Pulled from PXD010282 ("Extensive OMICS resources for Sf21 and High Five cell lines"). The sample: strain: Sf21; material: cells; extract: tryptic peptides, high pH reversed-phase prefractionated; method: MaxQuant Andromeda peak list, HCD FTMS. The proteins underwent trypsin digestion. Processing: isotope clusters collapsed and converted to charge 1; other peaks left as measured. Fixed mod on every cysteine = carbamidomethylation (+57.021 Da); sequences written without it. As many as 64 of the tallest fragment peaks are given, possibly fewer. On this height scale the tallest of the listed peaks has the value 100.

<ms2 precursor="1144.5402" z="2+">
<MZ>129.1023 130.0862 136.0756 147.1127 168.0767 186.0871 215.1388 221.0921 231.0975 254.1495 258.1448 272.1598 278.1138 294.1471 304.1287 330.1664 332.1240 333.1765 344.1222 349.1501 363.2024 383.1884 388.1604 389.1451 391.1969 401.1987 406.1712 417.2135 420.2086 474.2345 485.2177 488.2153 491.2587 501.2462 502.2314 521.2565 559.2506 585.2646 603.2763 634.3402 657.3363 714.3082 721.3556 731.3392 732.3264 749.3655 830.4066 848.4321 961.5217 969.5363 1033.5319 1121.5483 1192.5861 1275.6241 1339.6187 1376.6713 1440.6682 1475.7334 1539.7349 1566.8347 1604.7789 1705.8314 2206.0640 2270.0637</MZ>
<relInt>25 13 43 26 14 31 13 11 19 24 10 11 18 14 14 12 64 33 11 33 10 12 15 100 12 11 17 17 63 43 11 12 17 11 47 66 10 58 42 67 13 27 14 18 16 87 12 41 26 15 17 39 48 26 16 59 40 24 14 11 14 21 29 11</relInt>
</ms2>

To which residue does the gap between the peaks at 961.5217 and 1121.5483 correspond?
Taking the difference yields 160.0266, in agreement with cysteine (C) with carbamidomethylation, residue mass 160.0306.

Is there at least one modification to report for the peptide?
Yes, the following: oxidation on M10.

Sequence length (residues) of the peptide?
A total of 21 residues.

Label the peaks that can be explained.
y1 +K (147.1127); y3 +GE (333.1765); y4 +S (420.2086); y5 +T (521.2565); y6 +L (634.3402); y7 +D (749.3655); y8 +V (848.4321); y9 +L (961.5217); y10 +C (1121.5483); y11 +A (1192.5861); y12 +M[Oxidation] (1339.6187); b2 +QG (186.0871); b3 +Y (349.1501); b4 +G (406.1712); y1-H2O (129.1023); y1-NH3 (130.0862); y2-H2O (258.1448); y12-CH4SO (1275.6241); y13-CH4SO (1376.6713); y14-CH4SO (1475.7334); y15-CH4SO (1604.7789); y16-CH4SO (1705.8314); b2-H2O (168.0767); b3-NH3 (332.1240); b4-H2O (388.1604); b4-NH3 (389.1451); b5-H2O (501.2462); b5-NH3 (502.2314); b6-NH3 (603.2763); b7-H2O (731.3392); b7-NH3 (732.3264); b8-H2O (830.4066); LT internal (215.1388); GY internal (221.0921); TE internal (231.0975); GLT-H2O internal (254.1495); GLT internal (272.1598); GYG internal (278.1138); TEV internal (330.1664); GYGL internal (391.1969); CLVD internal (488.2153); immonium Y (136.0756)

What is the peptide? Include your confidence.
QGYGLTEVTM[Oxidation]ACLVDLTSGEK, confident, 99%

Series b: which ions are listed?
b2, b3 and b4.

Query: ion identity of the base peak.
That's b4-NH3 at m/z 389.1451, in other words the first 4 residues (QGYG), charge 1+ after loss of ammonia.

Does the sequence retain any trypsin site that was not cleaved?
None present.

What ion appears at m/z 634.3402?
Assignment for m/z 634.3402: y6, i.e. the last 6 residues (LTSGEK), charge 1+.